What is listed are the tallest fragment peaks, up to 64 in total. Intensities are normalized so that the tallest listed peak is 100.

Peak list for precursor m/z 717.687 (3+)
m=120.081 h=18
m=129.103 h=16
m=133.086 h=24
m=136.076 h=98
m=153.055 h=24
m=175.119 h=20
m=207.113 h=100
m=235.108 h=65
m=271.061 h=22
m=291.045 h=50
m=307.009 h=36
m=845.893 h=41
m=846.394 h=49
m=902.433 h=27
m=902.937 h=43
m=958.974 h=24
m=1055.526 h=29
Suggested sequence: AYLISNTPVDGGFNYIQTR and a sodium ion in place of a proton (+21.982 Da), position not fixed by the fragments (0.40); alternatively none of these (0.60)
Annotation:
mz,ion
175.119,y1
1055.526,y9
845.893,y15^2
902.433,y16^2
958.974,y17^2
235.108,b2
207.113,a2
120.081,imm(F)
136.076,imm(Y)
846.394,y15^2+i
902.937,y16^2+i

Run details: Sample species: Rattus norvegicus. Sample conditions: method: nanoLC-MS/MS, data-dependent acquisition, label-free. Cleaved with trypsin.